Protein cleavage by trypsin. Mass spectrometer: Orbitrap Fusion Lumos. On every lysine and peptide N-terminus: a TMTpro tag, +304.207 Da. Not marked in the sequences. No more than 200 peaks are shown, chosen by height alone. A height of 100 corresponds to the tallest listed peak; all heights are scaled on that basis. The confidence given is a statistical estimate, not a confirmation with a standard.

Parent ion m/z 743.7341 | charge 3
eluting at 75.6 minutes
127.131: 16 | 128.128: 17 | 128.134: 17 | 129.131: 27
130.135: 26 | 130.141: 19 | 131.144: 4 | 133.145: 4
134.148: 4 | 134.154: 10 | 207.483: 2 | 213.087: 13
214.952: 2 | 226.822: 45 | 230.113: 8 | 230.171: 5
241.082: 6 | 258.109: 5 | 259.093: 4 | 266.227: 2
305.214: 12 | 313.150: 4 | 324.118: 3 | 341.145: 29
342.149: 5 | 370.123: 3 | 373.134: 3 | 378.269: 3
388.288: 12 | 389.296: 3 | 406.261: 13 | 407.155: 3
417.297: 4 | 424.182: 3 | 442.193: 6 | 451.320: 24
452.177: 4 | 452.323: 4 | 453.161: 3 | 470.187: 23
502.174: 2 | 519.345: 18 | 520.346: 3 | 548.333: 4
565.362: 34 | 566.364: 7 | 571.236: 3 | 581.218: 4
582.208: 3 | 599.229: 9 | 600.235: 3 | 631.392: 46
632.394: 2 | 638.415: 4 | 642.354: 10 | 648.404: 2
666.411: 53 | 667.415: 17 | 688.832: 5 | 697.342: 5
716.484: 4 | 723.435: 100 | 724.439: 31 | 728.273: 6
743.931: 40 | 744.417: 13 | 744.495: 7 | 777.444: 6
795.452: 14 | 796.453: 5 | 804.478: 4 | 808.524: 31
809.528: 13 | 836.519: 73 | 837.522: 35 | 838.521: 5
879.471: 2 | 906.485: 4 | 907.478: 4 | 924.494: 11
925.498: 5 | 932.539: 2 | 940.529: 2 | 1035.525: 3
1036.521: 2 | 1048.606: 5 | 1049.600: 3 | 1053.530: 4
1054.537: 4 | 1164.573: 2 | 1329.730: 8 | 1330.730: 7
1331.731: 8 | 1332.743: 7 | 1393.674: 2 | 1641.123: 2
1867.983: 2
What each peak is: 127.13 reporter | 128.13 reporter | 128.13 reporter | 129.13 reporter | 130.14 reporter | 130.14 reporter | 131.14 reporter | 133.15 reporter | 134.15 reporter | 134.15 reporter | 213.09 internal-PD | 230.11 internal-QE-CO | 241.08 internal-EE-H2O | 258.11 internal-QE | 259.09 internal-EE | 305.21 whole tag | 341.15 internal-PDQ | 342.15 internal-PDQ iso1 | 373.13 internal-DQE | 378.27 a1 | 406.26 b1 | 451.32 y1 | 452.32 y1 iso1 | 470.19 internal-PDQE | 502.17 internal-DQEE | 519.35 b2 | 520.35 b2 iso1 | 548.33 y2-NH3 | 565.36 y2 | 566.36 y2 iso1 | 599.23 internal-PDQEE | 600.24 internal-PDQEE iso1 | 638.42 a3 | 648.40 b3-H2O | 666.41 b3 | 667.42 b3 iso1 | 688.83 y9-NH3++ | 697.34 y9++ | 723.44 b4 | 724.44 b4 iso1 | 728.27 internal-PDQEEE | 777.44 y4-H2O | 795.45 y4 | 796.45 y4 iso1 | 808.52 a5 | 809.53 a5 iso1 | 836.52 b5 | 837.52 b5 iso1 | 838.52 b5 iso2 | 906.49 y5-H2O | 924.49 y5 | 925.50 y5 iso1 | 1035.53 y6-H2O | 1036.52 y6-H2O iso1 | 1048.61 b7 | 1053.53 y6 | 1054.54 y6 iso1 | 1164.57 y7-NH3 | 1393.67 y9
Best match: TLFGIPDQEEETNK
Probability correct: 0.99
Alternative assignments: nothing close
Modifications: only the fixed ones
Elemental formula: C86[13C]14H159N19[15N]4O33
Calculated mass: 2228.1822 Da
Matched intensity: 74%
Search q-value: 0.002
Neutral mass: 2228.180 Da
Termini: one end was not made by the enzyme
Order not shown by the fragments: P6-D7, E11-T12